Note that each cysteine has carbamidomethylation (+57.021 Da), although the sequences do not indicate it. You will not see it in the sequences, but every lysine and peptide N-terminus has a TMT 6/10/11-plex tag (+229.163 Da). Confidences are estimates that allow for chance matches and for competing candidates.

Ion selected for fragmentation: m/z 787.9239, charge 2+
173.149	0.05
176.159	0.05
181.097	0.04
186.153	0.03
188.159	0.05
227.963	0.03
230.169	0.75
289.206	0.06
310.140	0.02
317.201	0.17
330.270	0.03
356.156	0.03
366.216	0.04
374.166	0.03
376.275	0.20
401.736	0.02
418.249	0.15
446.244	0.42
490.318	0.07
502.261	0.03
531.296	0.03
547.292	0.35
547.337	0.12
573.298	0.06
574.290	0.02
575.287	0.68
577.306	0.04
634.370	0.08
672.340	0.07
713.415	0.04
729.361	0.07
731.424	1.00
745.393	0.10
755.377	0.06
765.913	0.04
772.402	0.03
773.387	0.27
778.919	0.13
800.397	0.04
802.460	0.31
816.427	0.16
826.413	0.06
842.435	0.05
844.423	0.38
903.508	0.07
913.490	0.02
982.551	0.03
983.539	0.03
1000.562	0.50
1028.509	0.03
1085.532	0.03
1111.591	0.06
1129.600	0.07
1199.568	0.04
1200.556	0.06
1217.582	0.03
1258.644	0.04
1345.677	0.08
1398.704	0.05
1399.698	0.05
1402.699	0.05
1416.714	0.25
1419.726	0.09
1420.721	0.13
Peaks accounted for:
y1 +K: 376.275
y2 +N: 490.318
y3 +G: 547.337
y4 +S: 634.370
y5 +P: 731.424
y5++: 366.216
y6 +A: 802.460
y6++: 401.736
y7 +T: 903.508
y8 +P: 1000.562
y9 +E: 1129.600
y10 +E: 1258.644
b1 +S: 317.201
b2 +E: 446.244
b3 +E: 575.287
b4 +P: 672.340
b5 +T: 773.387
b6 +A: 844.423
b8 +PS: 1028.509
b9 +G: 1085.532
b10 +N: 1199.568
y5-H2O: 713.415
y8-H2O: 982.551
y8-NH3: 983.539
y9-H2O: 1111.591
b5-H2O: 755.377
b6-H2O: 826.413
a1: 289.206
a2: 418.249
a3: 547.292
a5: 745.393
a6: 816.427
precursor-H2O++: 778.919
int(PSGN): 356.156
intact tag: 230.169
Top hit: SEEPTAPSGNK
How sure: high
Molecular formula: C61[13C]8H113N15[15N]2O24 | Calculated monoisotopic mass: 1573.8353 Da | Share of listed intensity explained: 81% | Backbone bonds with an ion: 10 of 10 | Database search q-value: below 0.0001 | Source protein: Heterochromatin protein 1 (Su(var)205, P05205)

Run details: Species sampled: Drosophila melanogaster. Sample details: material: embryos; time: 18-24 h after egg laying; extract: anti-HA immunoprecipitation; mixed conditions: BRWD3-HA IP and Oregon-R control IP, 3 replicates each. The proteins underwent trypsin digestion. MS/MS on Orbitrap Fusion, fragmentation by HCD.